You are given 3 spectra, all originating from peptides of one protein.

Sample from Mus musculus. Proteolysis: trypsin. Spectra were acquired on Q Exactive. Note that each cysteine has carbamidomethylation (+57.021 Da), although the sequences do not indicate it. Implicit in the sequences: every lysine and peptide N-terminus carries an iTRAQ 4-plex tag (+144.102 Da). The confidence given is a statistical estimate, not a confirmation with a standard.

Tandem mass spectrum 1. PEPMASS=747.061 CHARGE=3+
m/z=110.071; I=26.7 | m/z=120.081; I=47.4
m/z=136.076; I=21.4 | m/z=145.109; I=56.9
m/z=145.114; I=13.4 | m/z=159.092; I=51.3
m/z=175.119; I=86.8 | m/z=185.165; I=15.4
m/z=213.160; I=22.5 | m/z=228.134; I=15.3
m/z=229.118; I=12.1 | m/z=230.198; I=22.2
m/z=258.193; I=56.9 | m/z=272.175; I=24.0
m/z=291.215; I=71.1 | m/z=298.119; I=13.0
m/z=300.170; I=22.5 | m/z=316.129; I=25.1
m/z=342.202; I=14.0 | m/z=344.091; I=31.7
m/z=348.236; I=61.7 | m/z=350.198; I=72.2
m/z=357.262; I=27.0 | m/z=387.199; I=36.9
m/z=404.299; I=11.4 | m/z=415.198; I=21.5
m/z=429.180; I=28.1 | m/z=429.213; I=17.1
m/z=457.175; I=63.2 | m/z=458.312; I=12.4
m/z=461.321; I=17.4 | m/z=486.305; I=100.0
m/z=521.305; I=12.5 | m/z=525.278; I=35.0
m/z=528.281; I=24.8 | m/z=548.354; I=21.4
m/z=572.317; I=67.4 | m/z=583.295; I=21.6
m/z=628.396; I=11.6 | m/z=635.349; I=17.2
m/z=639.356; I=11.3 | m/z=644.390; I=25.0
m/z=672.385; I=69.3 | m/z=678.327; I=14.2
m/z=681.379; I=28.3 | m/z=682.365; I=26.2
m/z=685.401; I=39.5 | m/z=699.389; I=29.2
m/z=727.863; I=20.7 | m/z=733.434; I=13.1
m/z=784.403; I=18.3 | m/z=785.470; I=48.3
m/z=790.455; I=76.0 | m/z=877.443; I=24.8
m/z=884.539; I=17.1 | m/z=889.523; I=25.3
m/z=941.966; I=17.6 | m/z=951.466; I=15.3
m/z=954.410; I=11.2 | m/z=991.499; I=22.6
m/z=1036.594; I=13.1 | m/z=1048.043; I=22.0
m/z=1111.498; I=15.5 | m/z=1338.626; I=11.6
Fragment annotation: [(175.119, "y(1)"), (387.199, "y(3)"), (699.389, "y(6)"), (350.198, "y(6)²⁺"), (678.327, "y(12)²⁺"), (727.863, "y(13)²⁺"), (784.403, "y(14)²⁺"), (877.443, "y(15)²⁺"), (941.966, "y(16)²⁺"), (991.499, "y(17)²⁺"), (258.193, "b(1)"), (357.262, "b(2)"), (486.305, "b(3)"), (672.385, "b(4)"), (785.470, "b(5)"), (884.539, "b(6)"), (583.295, "y(5)-NH3"), (681.379, "y(6)-H2O"), (682.365, "y(6)-NH3"), (951.466, "y(9)-NH3"), (1111.498, "y(10)-NH3"), (1338.626, "y(12)-NH3"), (230.198, "a(1)"), (458.312, "a(3)"), (644.390, "a(4)"), (185.165, "internal-IV-CO"), (213.160, "internal-IV"), (228.134, "internal-VQ"), (229.118, "internal-VE"), (272.175, "internal-WI-CO"), (298.119, "internal-EW-H2O"), (300.170, "internal-WI"), (316.129, "internal-EW"), (415.198, "internal-VEW"), (429.213, "internal-EWI"), (525.278, "internal-PDVGR"), (528.281, "internal-VEWI"), (159.092, "immonium W"), (145.109, "cleaved tag")]
Ranked matches:
* LVEWIVVQCGPDVGRPDR (0.99)

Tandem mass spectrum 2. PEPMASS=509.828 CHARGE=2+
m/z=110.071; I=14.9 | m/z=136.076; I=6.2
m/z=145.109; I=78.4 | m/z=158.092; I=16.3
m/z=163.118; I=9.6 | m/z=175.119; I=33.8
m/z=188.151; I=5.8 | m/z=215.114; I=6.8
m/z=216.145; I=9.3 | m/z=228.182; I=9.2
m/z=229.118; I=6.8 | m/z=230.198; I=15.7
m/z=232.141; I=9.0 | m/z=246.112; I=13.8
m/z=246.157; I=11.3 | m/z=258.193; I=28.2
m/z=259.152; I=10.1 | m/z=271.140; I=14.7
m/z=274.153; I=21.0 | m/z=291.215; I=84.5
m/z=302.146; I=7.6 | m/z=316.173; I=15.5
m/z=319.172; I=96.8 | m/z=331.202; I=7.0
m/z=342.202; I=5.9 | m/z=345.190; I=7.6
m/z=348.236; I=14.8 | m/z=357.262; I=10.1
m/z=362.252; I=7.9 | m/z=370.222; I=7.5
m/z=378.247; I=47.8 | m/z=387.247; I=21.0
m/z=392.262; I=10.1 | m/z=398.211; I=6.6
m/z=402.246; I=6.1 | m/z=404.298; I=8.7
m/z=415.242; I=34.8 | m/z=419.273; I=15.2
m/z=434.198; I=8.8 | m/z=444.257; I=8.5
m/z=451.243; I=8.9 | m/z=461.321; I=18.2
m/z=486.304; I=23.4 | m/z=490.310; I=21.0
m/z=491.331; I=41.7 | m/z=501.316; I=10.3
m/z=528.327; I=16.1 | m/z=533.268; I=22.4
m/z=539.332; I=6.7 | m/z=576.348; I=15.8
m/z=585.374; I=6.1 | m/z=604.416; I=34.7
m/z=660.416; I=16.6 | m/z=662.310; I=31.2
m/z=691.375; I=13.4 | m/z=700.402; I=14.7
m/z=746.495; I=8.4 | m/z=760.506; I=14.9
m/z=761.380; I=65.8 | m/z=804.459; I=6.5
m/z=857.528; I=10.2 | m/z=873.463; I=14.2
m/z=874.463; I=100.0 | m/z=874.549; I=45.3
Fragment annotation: [(291.215, "y(1)"), (378.247, "y(2)"), (491.331, "y(3)"), (604.416, "y(4)"), (760.506, "y(6)"), (259.152, "b(1)"), (316.173, "b(2)"), (415.242, "b(3)"), (528.327, "b(4)"), (387.247, "a(3)"), (501.316, "precursor-NH3²⁺"), (145.109, "cleaved tag")]
Ranked matches:
* NGVILSK (0.99)

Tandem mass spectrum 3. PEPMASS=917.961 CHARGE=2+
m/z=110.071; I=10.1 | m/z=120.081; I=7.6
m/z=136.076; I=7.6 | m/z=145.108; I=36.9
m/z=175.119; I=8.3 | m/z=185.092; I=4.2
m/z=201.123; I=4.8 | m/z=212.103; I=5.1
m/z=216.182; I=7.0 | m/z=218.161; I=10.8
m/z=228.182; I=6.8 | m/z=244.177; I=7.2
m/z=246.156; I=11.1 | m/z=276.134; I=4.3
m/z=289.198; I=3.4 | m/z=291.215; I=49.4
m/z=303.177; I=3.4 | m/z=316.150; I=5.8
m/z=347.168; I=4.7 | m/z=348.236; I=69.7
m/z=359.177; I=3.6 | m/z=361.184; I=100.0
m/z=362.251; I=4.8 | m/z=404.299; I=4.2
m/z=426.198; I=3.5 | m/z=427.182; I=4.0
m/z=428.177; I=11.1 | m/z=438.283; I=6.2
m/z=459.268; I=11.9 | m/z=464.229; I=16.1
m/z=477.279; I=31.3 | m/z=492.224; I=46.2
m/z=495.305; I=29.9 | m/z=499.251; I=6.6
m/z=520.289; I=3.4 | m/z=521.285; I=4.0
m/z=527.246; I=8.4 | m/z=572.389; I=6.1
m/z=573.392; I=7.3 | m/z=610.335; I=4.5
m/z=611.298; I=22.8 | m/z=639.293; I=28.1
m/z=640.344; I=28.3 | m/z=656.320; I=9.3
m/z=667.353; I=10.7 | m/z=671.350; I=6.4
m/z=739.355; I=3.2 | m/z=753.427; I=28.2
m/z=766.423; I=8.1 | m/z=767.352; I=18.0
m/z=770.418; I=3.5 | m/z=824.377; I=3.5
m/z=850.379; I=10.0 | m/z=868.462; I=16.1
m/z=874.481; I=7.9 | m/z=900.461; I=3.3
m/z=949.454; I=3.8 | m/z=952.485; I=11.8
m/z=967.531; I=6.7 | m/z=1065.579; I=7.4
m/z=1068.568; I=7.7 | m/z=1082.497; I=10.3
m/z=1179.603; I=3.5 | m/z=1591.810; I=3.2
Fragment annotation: [(291.215, "y(1)"), (348.236, "y(2)"), (477.279, "y(3)"), (640.344, "y(4)"), (753.427, "y(5)"), (868.462, "y(6)"), (967.531, "y(7)"), (1068.568, "y(8)"), (246.156, "b(1)"), (361.184, "b(2)"), (492.224, "b(3)"), (639.293, "b(4)"), (767.352, "b(5)"), (1082.497, "b(8)"), (459.268, "y(3)-H2O"), (1179.603, "y(9)-NH3"), (949.454, "b(7)-H2O"), (218.161, "a(1)"), (464.229, "a(3)"), (611.298, "a(4)"), (739.355, "a(5)"), (201.123, "internal-TV"), (276.134, "internal-FQ"), (316.150, "internal-TVD"), (120.081, "immonium F"), (136.076, "immonium Y"), (145.108, "cleaved tag")]
Ranked matches:
* TDMFQTVDLYEGK (0.99)

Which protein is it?
Transgelin (Tagln, P37804).

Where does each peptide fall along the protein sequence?
LVEWIVVQCGPDVGRPDR (30-47), NGVILSK (58-64), TDMFQTVDLYEGK (109-121).

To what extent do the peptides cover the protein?
Of the 201 residues in the protein, the peptides cover 38, or 19%.